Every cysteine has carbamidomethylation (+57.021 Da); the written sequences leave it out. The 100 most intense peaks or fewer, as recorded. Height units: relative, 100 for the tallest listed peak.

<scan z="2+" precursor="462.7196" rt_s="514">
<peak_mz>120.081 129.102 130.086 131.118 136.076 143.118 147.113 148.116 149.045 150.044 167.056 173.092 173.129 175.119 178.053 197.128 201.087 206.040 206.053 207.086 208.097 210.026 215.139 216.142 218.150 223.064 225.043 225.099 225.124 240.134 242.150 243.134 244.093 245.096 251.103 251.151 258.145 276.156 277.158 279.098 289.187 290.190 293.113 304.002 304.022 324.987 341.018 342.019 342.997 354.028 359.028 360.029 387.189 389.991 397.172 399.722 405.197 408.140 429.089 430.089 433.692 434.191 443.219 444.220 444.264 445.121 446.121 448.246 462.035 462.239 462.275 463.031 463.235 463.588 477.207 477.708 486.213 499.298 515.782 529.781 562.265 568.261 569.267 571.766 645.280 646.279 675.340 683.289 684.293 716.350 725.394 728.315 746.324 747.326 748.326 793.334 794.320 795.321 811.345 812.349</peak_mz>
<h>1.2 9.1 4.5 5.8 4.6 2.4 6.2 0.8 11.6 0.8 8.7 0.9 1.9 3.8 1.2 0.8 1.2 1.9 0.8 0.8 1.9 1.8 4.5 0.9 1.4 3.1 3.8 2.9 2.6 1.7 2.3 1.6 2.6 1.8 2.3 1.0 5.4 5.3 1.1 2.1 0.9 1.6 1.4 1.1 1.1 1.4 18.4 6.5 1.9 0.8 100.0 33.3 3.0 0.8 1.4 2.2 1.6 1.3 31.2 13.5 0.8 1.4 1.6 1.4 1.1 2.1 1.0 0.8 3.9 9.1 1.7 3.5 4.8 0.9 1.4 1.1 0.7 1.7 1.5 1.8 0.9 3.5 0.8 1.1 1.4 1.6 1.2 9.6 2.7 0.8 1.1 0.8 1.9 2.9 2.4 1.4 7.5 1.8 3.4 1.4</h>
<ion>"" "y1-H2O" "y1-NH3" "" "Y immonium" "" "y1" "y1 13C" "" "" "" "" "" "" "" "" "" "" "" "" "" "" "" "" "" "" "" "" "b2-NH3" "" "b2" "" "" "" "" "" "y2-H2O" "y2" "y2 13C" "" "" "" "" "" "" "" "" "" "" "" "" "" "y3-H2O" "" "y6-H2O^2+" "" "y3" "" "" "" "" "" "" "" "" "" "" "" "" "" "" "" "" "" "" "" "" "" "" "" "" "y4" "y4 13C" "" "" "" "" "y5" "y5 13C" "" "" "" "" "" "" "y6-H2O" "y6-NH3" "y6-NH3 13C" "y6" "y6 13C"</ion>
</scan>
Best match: LQDYEEK - 0.99
Chemical formula: C40H61N9O16
Mass error: +1.1 ppm
Bonds covered: 6 of 6
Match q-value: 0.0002
Protein match: Ezrin (EZR, P15311)
Residues: 351-357
Measured neutral mass: 923.425 Da

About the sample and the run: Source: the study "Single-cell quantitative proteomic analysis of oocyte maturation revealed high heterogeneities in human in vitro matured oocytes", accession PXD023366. Organism: Homo sapiens. Proteins were cut into peptides with trypsin. Run on Q Exactive HF, fragmented with HCD.